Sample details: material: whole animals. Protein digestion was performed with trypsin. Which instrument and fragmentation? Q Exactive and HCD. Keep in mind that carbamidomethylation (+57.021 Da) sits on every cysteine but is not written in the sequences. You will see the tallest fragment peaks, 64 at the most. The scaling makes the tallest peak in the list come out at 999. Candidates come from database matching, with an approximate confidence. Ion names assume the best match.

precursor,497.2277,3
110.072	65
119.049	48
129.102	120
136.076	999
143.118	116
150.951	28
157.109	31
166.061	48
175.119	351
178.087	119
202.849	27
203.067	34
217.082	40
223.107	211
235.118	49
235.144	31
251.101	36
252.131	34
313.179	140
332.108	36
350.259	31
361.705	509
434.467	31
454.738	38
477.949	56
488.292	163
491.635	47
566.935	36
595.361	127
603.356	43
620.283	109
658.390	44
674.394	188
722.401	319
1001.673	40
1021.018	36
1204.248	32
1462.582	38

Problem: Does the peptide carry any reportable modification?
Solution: Nope.

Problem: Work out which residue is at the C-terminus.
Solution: Arginine, i.e. R.

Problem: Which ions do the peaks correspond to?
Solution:
110.072 immonium H
136.076 immonium Y
157.109 y1-H2O
175.119 y1
203.067 int(SD)
217.082 int(DT)
223.107 a2
235.118 int(PH)
251.101 b2
313.179 y5++
332.108 int(DTD)
361.705 y6++
454.738 y8++
488.292 y4
620.283 y11++
722.401 y6

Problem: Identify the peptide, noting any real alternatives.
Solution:
1) YSDTDADPHNAKR [99%]

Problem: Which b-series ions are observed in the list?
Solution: b2.

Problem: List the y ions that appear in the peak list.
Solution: y1, y4, y5, y6, y8 and y11.

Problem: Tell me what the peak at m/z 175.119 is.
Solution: m/z 175.119 is identified as y1, representing the last residue (R), charge 1+.

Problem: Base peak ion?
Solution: m/z 136.076 is due to immonium Y, that is, the immonium ion of tyrosine.